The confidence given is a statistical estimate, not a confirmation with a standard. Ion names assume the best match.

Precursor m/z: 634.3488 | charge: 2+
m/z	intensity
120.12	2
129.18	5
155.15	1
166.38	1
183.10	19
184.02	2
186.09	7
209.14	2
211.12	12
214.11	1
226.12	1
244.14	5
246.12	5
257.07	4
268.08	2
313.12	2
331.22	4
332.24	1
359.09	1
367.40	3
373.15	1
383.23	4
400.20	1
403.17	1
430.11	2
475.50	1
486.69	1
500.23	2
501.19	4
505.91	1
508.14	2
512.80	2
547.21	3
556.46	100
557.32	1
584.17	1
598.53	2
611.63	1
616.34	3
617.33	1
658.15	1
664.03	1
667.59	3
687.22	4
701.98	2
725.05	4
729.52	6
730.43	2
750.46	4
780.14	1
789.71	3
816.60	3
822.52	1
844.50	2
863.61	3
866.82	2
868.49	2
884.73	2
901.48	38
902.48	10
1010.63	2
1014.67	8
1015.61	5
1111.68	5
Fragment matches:
244.14: y(2)
313.12: y(3)-H2O
331.22: y(3)
367.40: b(4)
501.19: y(5)
556.46: y(11)²⁺
616.34: y(6)
617.33: y(6)+i
729.52: y(7)
730.43: y(7)+i
844.50: y(8)
901.48: y(9)
902.48: y(9)+i
1014.67: y(10)
1015.61: y(10)+i
1111.68: y(11)
Call: GVPLGDLDGISPK
Estimated probability: 0.99
Precursor error: +0.9 ppm
Backbone bonds with an ion: 9 of 12
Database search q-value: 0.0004
Observed mass: 1266.683 Da
Stretches of unproven order: G1-V2, G9-I10, P12-K13

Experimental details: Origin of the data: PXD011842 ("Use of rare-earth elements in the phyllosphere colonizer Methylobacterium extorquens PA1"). Origin (species): Methylorubrum extorquens PA1. Recorded for this sample: strain: PA1; material: bacterial cells. Proteolysis: trypsin. Instrument and fragmentation method: Orbitrap Fusion, HCD. The fragment scans are low resolution (about ±0.5 m/z).